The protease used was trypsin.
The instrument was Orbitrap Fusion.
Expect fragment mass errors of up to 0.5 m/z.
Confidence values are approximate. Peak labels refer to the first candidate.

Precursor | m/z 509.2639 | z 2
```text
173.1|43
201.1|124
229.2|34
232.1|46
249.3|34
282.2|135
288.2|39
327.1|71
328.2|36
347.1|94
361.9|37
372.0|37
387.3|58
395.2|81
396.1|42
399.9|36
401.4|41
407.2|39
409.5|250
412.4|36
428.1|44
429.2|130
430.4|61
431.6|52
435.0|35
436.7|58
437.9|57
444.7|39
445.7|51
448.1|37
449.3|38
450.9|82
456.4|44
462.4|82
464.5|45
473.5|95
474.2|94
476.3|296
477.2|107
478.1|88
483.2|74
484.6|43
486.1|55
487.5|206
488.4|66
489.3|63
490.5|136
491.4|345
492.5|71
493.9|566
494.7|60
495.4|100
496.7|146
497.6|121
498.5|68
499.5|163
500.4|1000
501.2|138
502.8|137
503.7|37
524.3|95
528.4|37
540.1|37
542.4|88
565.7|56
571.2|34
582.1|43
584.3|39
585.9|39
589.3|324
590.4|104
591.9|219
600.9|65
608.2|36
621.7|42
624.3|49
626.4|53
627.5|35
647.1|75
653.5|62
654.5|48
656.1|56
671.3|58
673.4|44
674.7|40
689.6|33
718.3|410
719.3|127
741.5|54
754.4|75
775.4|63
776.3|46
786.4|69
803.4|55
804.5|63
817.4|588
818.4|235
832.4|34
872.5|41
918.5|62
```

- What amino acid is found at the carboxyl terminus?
  Arginine, i.e. R.

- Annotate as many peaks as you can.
  232.1: y2 +GR, 347.1: y3 +D, 476.3: y4 +E, 589.3: y5 +L, 718.3: y6 +E, 817.4: y7 +V, 409.5: y7^2, 201.1: b2 +VT, 429.2: b4 +VE, 542.4: b5 +L, 671.3: b6 +E, 786.4: b7 +D, 450.9: y8-H2O^2, 282.2: b3-H2O, 524.3: b5-H2O, 173.1: a2, 500.4: prec-H2O^2, 477.2: y4 13C, 590.4: y5 13C, 719.3: y6 13C, 818.4: y7 13C

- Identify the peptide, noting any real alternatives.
  VTVELEDGR
Conf.: almost certain, 99%

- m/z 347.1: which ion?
  That peak, m/z 347.1, is y3: the last 3 residues (DGR), charge 1+.

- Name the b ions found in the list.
  b2, b4, b5, b6 and b7.